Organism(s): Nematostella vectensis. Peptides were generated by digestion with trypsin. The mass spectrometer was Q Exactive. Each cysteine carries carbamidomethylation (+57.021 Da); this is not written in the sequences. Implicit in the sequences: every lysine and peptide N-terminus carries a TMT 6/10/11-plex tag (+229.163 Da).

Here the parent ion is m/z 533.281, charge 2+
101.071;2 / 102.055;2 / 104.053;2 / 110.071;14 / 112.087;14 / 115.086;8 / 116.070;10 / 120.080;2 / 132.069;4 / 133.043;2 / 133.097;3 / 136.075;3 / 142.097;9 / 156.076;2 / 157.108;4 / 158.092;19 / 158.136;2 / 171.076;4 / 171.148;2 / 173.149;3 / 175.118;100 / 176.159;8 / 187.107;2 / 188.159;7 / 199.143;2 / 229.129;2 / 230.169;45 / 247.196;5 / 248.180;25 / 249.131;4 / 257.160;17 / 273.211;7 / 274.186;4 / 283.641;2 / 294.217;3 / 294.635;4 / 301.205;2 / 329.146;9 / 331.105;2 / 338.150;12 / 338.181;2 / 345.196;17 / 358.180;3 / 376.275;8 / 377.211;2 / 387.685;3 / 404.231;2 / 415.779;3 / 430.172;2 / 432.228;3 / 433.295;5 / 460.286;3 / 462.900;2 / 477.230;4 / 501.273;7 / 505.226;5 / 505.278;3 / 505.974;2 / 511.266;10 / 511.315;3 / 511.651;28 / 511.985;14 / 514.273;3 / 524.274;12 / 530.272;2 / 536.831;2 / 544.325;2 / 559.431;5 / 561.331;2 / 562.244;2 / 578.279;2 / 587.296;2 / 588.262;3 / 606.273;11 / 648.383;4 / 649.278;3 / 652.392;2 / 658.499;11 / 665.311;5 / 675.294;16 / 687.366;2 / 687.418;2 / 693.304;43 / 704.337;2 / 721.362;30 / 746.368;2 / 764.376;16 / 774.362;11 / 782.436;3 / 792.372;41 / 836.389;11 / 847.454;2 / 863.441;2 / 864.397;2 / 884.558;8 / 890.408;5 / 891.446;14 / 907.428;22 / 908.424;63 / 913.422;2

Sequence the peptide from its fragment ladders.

Precursor m/z 533.281 at 2+ works out to 1064.547 Da neutral mass.

y ions: C-terminus first, starting mass water plus a proton (19.018):
y1 175.118: +156.100 = R
y2 274.186: +99.068 = V
y4 460.286: +186.100 = a gap that could be S + V
y5 561.331: +101.045 = T
y6 721.362: +160.031 = C(+57.02)
From the last y ion to the intact peptide (MH+): 344.19 = D with the terminal +229.16

b series from the N-terminal end, starting value H+ (1.007):
b1 345.196: +344.189 = D with the terminal +229.16
b2 505.226: +160.030 = C(+57.02)
b3 606.273: +101.047 = T
b4 693.304: +87.031 = S
b5 792.372: +99.068 = V
b6 891.446: +99.074 = V
Subtract the last b ion from the whole peptide (MH+, less water): 156.10 = R

The assignment is DCTSVVR, and calculation gives its mass as 1064.549 Da.

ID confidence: 99%
Interpreted peaks: 175.118 = y(1)+, 274.186 = y(2)+, 460.286 = y(4)+, 561.331 = y(5)+, 721.362 = y(6)+, 345.196 = b(1)+, 505.226 = b(2)+, 606.273 = b(3)+, 693.304 = b(4)+, 792.372 = b(5)+, 891.446 = b(6)+, 157.108 = y(1)-H2O+, 158.092 = y(1)-NH3+, 257.160 = y(2)-NH3+, 704.337 = y(6)-NH3+, 588.262 = b(3)-H2O+, 675.294 = b(4)-H2O+, 774.362 = b(5)-H2O+, 477.230 = a(2)+, 578.279 = a(3)+, 665.311 = a(4)+, 764.376 = a(5)+, 863.441 = a(6)+, 524.274 = p-H2O++, 171.148 = int VV-CO, 187.107 = int SV, 199.143 = int VV, 112.087 = imm. R-NH3, 133.043 = imm. C(cam), 230.169 = cleaved tag